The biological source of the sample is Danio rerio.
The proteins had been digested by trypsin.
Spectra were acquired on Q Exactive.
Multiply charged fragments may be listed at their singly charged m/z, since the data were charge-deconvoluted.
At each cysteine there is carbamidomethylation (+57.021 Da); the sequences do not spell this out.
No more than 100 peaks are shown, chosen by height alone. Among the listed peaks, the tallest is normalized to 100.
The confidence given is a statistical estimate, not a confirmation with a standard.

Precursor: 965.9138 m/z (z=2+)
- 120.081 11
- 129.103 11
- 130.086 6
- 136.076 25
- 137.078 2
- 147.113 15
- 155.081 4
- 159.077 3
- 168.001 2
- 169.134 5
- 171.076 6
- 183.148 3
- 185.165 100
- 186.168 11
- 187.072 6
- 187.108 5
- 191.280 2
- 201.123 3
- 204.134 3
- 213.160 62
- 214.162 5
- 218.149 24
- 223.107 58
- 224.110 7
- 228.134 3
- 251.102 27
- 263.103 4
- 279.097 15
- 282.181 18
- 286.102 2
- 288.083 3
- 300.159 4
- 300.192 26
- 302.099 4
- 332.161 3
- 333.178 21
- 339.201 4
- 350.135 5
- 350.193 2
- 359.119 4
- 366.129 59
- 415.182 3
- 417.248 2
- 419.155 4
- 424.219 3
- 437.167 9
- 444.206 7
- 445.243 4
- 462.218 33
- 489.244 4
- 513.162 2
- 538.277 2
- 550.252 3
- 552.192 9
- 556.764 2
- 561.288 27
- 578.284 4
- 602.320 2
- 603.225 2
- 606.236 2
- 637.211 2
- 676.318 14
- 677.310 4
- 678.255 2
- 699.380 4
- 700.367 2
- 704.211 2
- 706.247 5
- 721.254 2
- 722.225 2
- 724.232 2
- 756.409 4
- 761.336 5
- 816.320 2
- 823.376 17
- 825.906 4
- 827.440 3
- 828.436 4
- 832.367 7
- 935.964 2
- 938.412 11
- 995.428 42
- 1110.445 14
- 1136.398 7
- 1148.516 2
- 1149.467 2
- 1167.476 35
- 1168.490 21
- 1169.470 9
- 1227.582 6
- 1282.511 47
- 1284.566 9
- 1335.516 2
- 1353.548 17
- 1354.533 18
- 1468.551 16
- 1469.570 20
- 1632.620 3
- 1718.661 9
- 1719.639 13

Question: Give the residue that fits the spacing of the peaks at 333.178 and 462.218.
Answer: The spacing comes out at 129.040. That corresponds to glutamate (E), residue mass 129.043.

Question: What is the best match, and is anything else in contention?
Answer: LVSYDADGDGDFDVEDAK 99%

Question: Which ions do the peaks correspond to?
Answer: 147.113 = y1 | 218.149 = y2 | 333.178 = y3 | 462.218 = y4 | 561.288 = y5 | 676.318 = y6 | 823.376 = y7 | 938.412 = y8 | 995.428 = y9 | 1110.445 = y10 | 1167.476 = y11 | 1282.511 = y12 | 1353.548 = y13 | 1468.551 = y14 | 816.320 = y15²⁺ | 1718.661 = y16 | 213.160 = b2 | 300.192 = b3 | 578.284 = b5 | 129.103 = y1-H2O | 130.086 = y1-NH3 | 201.123 = y2-NH3 | 444.206 = y4-H2O | 1149.467 = y11-H2O | 1335.516 = y13-H2O | 282.181 = b3-H2O | 445.243 = b4-H2O | 185.165 = a2 | 159.077 = DA-CO internal | 187.072 = DA internal | 187.108 = VS internal | 223.107 = SY-CO internal | 251.102 = SY internal | 263.103 = DF internal | 279.097 = YD internal | 288.083 = DGD internal | 302.099 = DAD internal | 350.135 = YDA internal | 359.119 = DADG internal | 366.129 = SYD internal | 415.182 = VEDA internal | 437.167 = SYDA internal | 120.081 = Imm-F | 136.076 = Imm-Y | 137.078 = Imm-Y isotope | 186.168 = a2 isotope | 214.162 = b2 isotope | 224.110 = SY-CO internal isotope

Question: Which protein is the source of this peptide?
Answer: Aspartyl/asparaginyl beta-hydroxylase isoform X1 (asph, A0A8M2BAF4), residues 85 to 102.

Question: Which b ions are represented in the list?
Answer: b2, b3 and b5.

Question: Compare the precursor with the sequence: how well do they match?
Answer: Calc. m/z 965.9131, error +0.8 ppm.

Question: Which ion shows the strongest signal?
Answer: Identity of m/z 185.165: a2 - the first 2 residues (LV), charge 1+, minus CO.